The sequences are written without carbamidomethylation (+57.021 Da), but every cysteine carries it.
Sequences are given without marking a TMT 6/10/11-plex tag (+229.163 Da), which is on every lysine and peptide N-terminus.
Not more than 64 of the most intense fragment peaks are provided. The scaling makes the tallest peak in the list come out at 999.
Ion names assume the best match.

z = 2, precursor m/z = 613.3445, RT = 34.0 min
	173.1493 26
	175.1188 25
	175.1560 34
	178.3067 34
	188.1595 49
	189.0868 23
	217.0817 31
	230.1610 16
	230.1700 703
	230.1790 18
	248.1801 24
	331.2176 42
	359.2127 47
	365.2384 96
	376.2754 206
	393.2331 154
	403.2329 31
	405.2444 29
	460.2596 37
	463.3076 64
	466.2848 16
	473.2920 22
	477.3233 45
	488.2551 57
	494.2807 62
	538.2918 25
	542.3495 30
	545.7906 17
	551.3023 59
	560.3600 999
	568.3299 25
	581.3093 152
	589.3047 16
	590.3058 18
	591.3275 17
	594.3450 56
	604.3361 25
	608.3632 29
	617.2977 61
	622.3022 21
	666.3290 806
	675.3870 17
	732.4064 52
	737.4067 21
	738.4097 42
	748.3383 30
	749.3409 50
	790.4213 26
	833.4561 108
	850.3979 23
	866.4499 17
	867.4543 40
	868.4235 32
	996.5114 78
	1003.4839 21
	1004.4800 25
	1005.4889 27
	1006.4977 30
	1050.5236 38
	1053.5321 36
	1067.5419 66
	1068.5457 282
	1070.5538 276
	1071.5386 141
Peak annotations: y1 376.2754, y2 463.3076, y3 560.3600, y4 675.3870, y5 732.4064, y6 833.4561, b1 393.2331, b2 494.2807, b3 551.3023, b4 666.3290, y3-H2O 542.3495, a1 365.2384, a2 466.2848, parent-H2O 2+ 604.3361, intact tag 230.1700
ID: YTGDPSK (0.99)
Mods: only the fixed ones
Share of listed intensity explained: 59%
Bond coverage: 6 of 6
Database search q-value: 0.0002
Protein: Glutathione S-transferase 3, mitochondrial (Mgst3, Q9CPU4)
Location: 105-111
Observed mass: 1224.674 Da
Cleavage: one end was not made by the enzyme
Stretches of unproven order: none

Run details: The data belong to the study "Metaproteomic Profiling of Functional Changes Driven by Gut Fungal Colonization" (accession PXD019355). The material is from Mus musculus. The sample: material: jejunal tissue. Protein cleavage by trypsin. The spectra come from Orbitrap Fusion Lumos, and fragmentation was by HCD.